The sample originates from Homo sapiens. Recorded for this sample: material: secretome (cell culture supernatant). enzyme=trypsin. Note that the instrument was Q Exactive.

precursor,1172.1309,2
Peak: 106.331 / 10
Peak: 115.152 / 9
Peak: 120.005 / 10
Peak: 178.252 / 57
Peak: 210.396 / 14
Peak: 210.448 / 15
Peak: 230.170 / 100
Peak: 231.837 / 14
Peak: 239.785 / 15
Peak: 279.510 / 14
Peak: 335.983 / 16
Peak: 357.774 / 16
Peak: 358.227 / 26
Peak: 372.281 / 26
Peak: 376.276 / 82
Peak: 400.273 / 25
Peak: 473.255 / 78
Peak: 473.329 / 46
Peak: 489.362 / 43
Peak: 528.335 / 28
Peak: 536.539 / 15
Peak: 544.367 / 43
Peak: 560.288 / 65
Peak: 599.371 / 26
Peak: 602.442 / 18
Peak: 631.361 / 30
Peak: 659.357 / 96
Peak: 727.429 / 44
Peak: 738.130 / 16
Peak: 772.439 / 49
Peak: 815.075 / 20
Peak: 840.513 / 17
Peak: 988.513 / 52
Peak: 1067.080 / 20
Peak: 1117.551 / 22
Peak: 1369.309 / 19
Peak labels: {"230.170": "cleaved tag", "659.357": "b4", "376.276": "y1", "473.255": "b2", "560.288": "b3", "988.513": "b7", "772.439": "b5", "489.362": "y2", "631.361": "a4", "358.227": "b1", "1117.551": "b8", "602.442": "y3"}
Proposed peptides:
  (tmt)-QDSVITDEM(ox)NYSLILK(tmt)	very strong
Mods: a TMT 6/10/11-plex tag on the N-terminus, oxidation on M9 and a TMT 6/10/11-plex tag on K16 | Chemical formula: C97[13C]8H173N21[15N]2O34S | Calculated monoisotopic mass: 2342.2445 Da | Mass error: +1.2 ppm | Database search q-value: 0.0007 | From protein: Glutamate--cysteine ligase catalytic subunit (GCLC, P48506) | Residues: 589-604 | Residues whose order the peaks leave open: T6-D7, M9-L13